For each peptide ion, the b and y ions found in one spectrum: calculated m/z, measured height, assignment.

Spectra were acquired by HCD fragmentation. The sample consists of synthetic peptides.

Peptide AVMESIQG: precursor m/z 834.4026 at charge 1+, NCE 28
```text
{431.196, 100} "b4"
{518.228, 92} "b5"
{204.098, 58} "y2"
{302.153, 51} "b3"
{317.182, 35} "y3"
{631.312, 29} "b6"
{171.113, 27} "b2"
{404.214, 22} "y4"
{664.297, 21} "y6"
```

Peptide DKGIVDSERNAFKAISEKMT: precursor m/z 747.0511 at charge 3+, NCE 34
```text
{244.129, 100} "b2"
{301.151, 77} "b3"
{379.201, 60} "y3"
{251.106, 56} "y2"
{998.512, 52} "y18²⁺"
{414.235, 38} "b4"
{913.459, 35} "y16²⁺"
{766.397, 33} "b14²⁺"
{930.976, 33} "b17²⁺"
{120.066, 29} "y1"
{595.276, 23} "y5"
{822.939, 17} "b15²⁺"
{779.397, 15} "y7"
{806.412, 15} "y14²⁺"
{863.925, 15} "y15²⁺"
{513.303, 13} "b5"
{628.330, 13} "b6"
{708.360, 13} "y6"
{730.878, 13} "b13²⁺"
{995.024, 13} "b18²⁺"
{508.244, 12} "y4"
{593.297, 10} "b11²⁺"
{907.492, 10} "y8"
{866.455, 8} "b16²⁺"
{970.001, 8} "y17²⁺"
{1185.586, 8} "b11"
{557.778, 6} "b10²⁺"
{1332.654, 6} "b12"
```

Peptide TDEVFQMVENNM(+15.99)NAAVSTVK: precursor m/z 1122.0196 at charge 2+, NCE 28
```text
{434.261, 100} "y4"
{1293.610, 67} "y12"
{346.124, 52} "b3"
{445.193, 50} "b4"
{1392.679, 40} "y13"
{851.360, 39} "b7"
{1164.568, 39} "y11"
{533.329, 32} "y5"
{1050.525, 23} "y10"
{604.366, 22} "y6"
{720.320, 22} "b6"
{950.429, 22} "b8"
{217.082, 17} "b2"
{347.229, 17} "y3"
{592.261, 16} "b5"
{1523.719, 16} "y14"
{936.482, 13} "y9"
{147.113, 12} "y1"
{789.446, 12} "y8"
{1079.471, 10} "b9"
{246.181, 7} "y2"
{675.404, 7} "y7"
{899.927, 6} "y16²⁺"
{826.393, 4} "y15²⁺"
{1193.514, 4} "b10"
```